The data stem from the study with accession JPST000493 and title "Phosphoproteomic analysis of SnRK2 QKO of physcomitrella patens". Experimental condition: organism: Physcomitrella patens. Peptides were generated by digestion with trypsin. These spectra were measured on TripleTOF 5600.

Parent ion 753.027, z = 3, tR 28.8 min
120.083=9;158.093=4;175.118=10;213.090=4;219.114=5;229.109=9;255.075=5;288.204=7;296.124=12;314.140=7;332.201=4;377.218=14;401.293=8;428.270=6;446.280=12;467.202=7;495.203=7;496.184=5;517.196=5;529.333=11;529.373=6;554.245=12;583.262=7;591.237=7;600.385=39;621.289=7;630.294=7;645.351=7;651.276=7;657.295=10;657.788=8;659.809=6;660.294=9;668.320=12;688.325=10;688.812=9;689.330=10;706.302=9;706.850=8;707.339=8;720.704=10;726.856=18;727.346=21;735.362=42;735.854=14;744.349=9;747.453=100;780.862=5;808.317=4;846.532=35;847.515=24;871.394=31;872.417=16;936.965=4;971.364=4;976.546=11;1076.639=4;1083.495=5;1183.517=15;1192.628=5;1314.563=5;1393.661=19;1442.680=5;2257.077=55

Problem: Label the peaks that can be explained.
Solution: 175.118 y1 +R, 288.204 y2 +L, 401.293 y3 +L, 600.385 y5 +AQ, 747.453 y6 +F, 846.532 y7 +V, 495.203 b4, 591.237 b10(2+), 158.093 y1-NH3, 871.394 b8-H3PO4, 1083.495 b10-H3PO4, 657.295 b12-H3PO4(2+), 467.202 a4, 2257.077 p, 120.083 F immonium

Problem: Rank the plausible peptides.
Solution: DNQHPPS[+79.9663]LPDTEVFAQLLR - 98%

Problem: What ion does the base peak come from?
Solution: The peak at m/z 747.453 is assigned to y6, which represents the last 6 residues (FAQLLR), charge 1+.

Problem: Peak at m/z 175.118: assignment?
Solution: You are looking at y1 at m/z 175.118, which corresponds to the last residue (R), charge 1+.

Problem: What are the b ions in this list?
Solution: b4 and b10.

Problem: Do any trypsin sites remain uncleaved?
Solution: Count: 0.